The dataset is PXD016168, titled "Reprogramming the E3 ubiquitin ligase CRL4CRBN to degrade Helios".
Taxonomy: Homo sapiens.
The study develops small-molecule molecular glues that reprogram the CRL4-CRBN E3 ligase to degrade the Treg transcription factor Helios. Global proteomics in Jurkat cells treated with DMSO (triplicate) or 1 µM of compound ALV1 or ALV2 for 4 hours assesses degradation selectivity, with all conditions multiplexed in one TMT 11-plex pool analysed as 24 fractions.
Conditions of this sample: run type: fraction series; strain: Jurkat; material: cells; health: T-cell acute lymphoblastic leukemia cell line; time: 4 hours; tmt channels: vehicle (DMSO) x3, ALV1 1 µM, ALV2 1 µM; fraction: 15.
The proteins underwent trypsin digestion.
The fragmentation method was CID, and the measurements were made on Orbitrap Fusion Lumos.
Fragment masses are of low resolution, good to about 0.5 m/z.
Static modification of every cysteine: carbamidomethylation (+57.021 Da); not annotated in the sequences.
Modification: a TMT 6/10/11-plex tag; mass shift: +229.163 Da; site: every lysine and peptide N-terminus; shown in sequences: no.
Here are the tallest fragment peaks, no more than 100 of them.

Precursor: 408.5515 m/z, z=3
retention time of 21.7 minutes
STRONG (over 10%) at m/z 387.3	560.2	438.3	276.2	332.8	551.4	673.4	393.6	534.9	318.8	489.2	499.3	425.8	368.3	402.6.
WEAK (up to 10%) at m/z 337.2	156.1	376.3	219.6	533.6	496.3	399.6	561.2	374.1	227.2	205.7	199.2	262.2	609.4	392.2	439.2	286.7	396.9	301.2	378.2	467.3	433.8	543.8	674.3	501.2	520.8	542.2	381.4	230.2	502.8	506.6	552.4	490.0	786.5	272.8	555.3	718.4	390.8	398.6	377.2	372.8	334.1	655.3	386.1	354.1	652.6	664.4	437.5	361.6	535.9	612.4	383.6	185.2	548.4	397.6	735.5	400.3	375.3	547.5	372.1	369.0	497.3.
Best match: AHLLADM[Oxidation]AH
Certainty: 0.99
PTMs: oxidation on M7; Precursor mass error: -0.4 ppm; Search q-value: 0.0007; From protein: Serine hydroxymethyltransferase, mitochondrial (SHMT2, P34897); Measured neutral mass: 1222.633 Da; Peptide ends: one end was not made by the enzyme; Order not fixed by the main ion series: none
Peaks accounted for: 560.2: y5; 438.3: b2; 276.2: b3 2+; 332.8: b4 2+; 551.4: b3; 673.4: y6; 393.6: y7 2+; 534.9: b8 2+; 489.2: y4; 499.3: b7 2+; 425.8: b6 2+; 368.3: b5 2+; 402.6: prec-H2O 3+; 337.2: y6 2+; 156.1: y1; 561.2: y5 isotope; 374.1: y3; 227.2: y2; 439.2: b2 isotope; 301.2: b1; 674.3: y6 isotope; 542.2: y5-H2O; 552.4: b3 isotope; 490.0: y4 isotope; 786.5: y7; 375.3: y3 isotope